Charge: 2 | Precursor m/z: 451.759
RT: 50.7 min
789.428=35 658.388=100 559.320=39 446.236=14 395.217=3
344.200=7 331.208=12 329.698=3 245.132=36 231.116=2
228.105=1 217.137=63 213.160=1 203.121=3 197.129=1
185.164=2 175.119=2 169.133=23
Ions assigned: y1 175.119, y3 331.208, y4 446.236, y5 559.320, y6 658.388, y6^2 329.698, y7 789.428, y7^2 395.217, b2 245.132, b3 344.200, a2 217.137, internal VL-CO 185.164, internal MV-CO 203.121, internal VL 213.160, internal MV 231.116
Sequences that fit:
1. IMVLDGVR 99%
Formula: C39H71N11O11S | Monoisotopic mass: 901.5055 Da | Share of listed intensity explained: 93% | Bond coverage: 6 of 7 | Protein: Elongator complex protein 1 (elp1, O59704) | Residues: 673-680 | Measured neutral mass: 901.503 Da | Order not fixed by the main ion series: G6-V7

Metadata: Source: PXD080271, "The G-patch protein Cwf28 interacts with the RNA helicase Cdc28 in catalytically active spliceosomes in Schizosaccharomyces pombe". This one is from Schizosaccharomyces pombe. The sample: strain: h- cwf28-TAP::KanMX4; genotype: Cwf28 C-terminally TAP-tagged; material: tandem affinity purification eluate from cells; treatment: bait: Cwf28-TAP; medium: YE + 5S, 32 °C; extract: tandem affinity purification, tryptic digest. For digestion, trypsin was used. The instrument in this experiment was LTQ Orbitrap Elite; ions were fragmented by HCD.